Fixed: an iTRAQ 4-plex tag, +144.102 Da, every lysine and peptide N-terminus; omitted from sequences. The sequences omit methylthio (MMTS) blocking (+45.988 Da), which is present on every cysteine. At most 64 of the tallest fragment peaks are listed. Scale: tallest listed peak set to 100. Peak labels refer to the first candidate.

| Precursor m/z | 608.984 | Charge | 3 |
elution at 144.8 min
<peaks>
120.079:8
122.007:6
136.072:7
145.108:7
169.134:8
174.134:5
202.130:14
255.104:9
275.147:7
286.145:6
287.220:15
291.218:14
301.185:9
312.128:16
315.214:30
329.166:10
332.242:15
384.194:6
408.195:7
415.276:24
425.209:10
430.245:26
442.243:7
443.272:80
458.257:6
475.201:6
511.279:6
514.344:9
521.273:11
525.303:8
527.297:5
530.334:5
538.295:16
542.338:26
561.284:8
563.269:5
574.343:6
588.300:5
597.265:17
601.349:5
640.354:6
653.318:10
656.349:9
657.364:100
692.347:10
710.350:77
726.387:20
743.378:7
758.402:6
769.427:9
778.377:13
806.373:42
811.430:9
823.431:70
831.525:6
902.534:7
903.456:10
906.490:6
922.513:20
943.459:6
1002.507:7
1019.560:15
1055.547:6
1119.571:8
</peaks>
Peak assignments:
- 538.295: y4
- 653.318: y5 +D
- 710.350: y6 +G
- 823.431: y7 +I
- 922.513: y8 +V
- 1019.560: y9 +P
- 202.130: b1 +G
- 315.214: b2 +L
- 443.272: b3 +Q
- 542.338: b4 +V
- 657.364: b5 +D
- 806.373: b6 +C
- 1002.507: b8 +PV
- 521.273: y4-NH3
- 692.347: y6-H2O
- 640.354: b5-NH3
- 174.134: a1
- 287.220: a2
- 415.276: a3
- 514.344: a4
- 442.243: int(IGDR)
- 145.108: cleaved tag
Assignment: GLQVDCPVIGDRYSL
Confidence in the match: very strong, 99%
Calculated monoisotopic mass: 1823.9032 Da
Share of listed intensity explained: 62%
Backbone bonds with an ion: 11 of 14
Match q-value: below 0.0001
Protein match: MBL fold metallo-hydrolase (DN052_09730, A0A2W1K1W4)
Residues: 448-462
Taxon: Acidithiobacillus ferrooxidans
Precursor neutral mass: 1823.930 Da
Order not fixed by the main ion series: R12-L15

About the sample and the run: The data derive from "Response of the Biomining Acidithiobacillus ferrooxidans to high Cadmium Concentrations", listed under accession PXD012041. The sample was obtained from Acidithiobacillus ferrooxidans ATCC 53993. Experimental condition: strain: ATCC 53993; material: cells; itraq mix: control (114), adapted to 100 mM CdSO4 (115), 60 min shock in 75 mM CdSO4 (116). Protease used: trypsin. Acquisition was done on TripleTOF 5600.